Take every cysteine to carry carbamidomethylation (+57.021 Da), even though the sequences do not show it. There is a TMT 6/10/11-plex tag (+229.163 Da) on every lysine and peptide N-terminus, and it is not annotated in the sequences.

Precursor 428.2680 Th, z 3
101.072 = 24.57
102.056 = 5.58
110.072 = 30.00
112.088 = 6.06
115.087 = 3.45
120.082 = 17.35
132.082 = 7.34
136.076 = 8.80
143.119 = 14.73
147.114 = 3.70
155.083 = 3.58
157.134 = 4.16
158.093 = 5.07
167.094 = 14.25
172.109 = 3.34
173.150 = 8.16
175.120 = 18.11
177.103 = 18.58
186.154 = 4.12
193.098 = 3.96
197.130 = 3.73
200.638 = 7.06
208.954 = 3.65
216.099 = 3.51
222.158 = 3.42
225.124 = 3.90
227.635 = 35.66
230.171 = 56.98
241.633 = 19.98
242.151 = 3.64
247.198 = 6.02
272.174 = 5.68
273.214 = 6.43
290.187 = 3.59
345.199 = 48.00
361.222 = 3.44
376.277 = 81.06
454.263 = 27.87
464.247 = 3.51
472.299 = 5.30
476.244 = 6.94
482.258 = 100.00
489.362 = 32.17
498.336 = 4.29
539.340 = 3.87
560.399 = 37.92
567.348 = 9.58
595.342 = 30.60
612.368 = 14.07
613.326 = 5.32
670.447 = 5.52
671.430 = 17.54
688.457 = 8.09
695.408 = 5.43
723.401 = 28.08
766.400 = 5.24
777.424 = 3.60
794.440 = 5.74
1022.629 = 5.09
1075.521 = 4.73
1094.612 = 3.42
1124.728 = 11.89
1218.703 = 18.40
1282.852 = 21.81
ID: DHLQAIK, very high, 99%
Formula: C52[13C]8H101N13[15N]2O15
Monoisotopic mass: 1281.7811 Da
Matched intensity: 62%
Protein: GTPase Obg (obg, Q0K6P6)
Position in protein: 331-337
Protein's organism: Cupriavidus necator
Measured neutral mass: 1281.782 Da
Order not fixed by the main ion series: none
Peak assignments:
101.072 = 24.57 (immonium Q)
102.056 = 5.58 (unknown)
110.072 = 30.00 (immonium H)
112.088 = 6.06 (unknown)
115.087 = 3.45 (unknown)
120.082 = 17.35 (unknown)
132.082 = 7.34 (unknown)
136.076 = 8.80 (unknown)
143.119 = 14.73 (unknown)
147.114 = 3.70 (unknown)
155.083 = 3.58 (unknown)
157.134 = 4.16 (unknown)
158.093 = 5.07 (unknown)
167.094 = 14.25 (unknown)
172.109 = 3.34 (unknown)
173.150 = 8.16 (unknown)
175.120 = 18.11 (unknown)
177.103 = 18.58 (unknown)
186.154 = 4.12 (unknown)
193.098 = 3.96 (unknown)
197.130 = 3.73 (unknown)
200.638 = 7.06 (unknown)
208.954 = 3.65 (unknown)
216.099 = 3.51 (unknown)
222.158 = 3.42 (unknown)
225.124 = 3.90 (unknown)
227.635 = 35.66 (unknown)
230.171 = 56.98 (tag ion)
241.633 = 19.98 (b2++)
242.151 = 3.64 (internal LQ)
247.198 = 6.02 (unknown)
272.174 = 5.68 (unknown)
273.214 = 6.43 (unknown)
290.187 = 3.59 (unknown)
345.199 = 48.00 (b1)
361.222 = 3.44 (unknown)
376.277 = 81.06 (y1)
454.263 = 27.87 (b6++)
464.247 = 3.51 (b2-H2O)
472.299 = 5.30 (unknown)
476.244 = 6.94 (unknown)
482.258 = 100.00 (b2)
489.362 = 32.17 (y2)
498.336 = 4.29 (unknown)
539.340 = 3.87 (unknown)
560.399 = 37.92 (y3)
567.348 = 9.58 (a3)
595.342 = 30.60 (b3)
612.368 = 14.07 (unknown)
613.326 = 5.32 (unknown)
670.447 = 5.52 (y4-H2O)
671.430 = 17.54 (y4-NH3)
688.457 = 8.09 (y4)
695.408 = 5.43 (a4)
723.401 = 28.08 (b4)
766.400 = 5.24 (unknown)
777.424 = 3.60 (unknown)
794.440 = 5.74 (b5)
1022.629 = 5.09 (unknown)
1075.521 = 4.73 (unknown)
1094.612 = 3.42 (unknown)
1124.728 = 11.89 (unknown)
1218.703 = 18.40 (unknown)
1282.852 = 21.81 (unknown)

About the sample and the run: Species sampled: Cupriavidus necator H16. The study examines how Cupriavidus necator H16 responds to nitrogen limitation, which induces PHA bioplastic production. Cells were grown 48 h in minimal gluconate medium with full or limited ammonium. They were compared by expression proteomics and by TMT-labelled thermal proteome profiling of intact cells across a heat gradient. Sample details: strain: H16; material: cells. The digest was prepared with trypsin. MS instrument: Q Exactive. These are deconvoluted peaks, so an ion of higher charge, the precursor included, can appear at its 1+ m/z.